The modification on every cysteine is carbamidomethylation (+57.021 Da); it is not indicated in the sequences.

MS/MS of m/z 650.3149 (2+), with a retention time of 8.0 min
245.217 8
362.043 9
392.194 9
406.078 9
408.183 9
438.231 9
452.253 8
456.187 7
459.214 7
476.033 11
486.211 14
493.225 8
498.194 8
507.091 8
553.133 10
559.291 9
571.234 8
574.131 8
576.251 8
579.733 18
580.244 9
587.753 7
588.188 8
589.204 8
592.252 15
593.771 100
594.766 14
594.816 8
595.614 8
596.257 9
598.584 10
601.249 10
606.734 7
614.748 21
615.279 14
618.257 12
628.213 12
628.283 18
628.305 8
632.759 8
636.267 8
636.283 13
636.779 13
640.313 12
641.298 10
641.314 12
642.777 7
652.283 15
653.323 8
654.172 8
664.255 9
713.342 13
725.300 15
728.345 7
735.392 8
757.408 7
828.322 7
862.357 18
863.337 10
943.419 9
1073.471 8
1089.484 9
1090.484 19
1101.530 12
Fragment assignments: 493.225 (y5) | 725.300 (y7) | 862.357 (y8) | 1089.484 (y10) | 593.771 (y11^2) | 943.419 (y9-H2O) | 641.314 (parent-H2O^2)
Candidates, best first:
1. IPQVHTMDSSGK (0.90)
Elemental formula: C54H90N16O19S
Calculated mass: 1298.6289 Da
Precursor mass error: -10.5 ppm
Matched intensity: 23%
Backbone bonds with an ion: 5 of 11
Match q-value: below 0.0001
Precursor neutral mass: 1298.615 Da
Order not fixed by the main ion series: Q3-V4, T6-M7, D8-K12

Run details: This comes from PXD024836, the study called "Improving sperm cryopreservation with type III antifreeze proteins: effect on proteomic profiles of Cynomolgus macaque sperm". The sample: organism: Macaca fascicularis; material: sperm. Protein cleavage by trypsin. Instrument of acquisition: timsTOF Pro.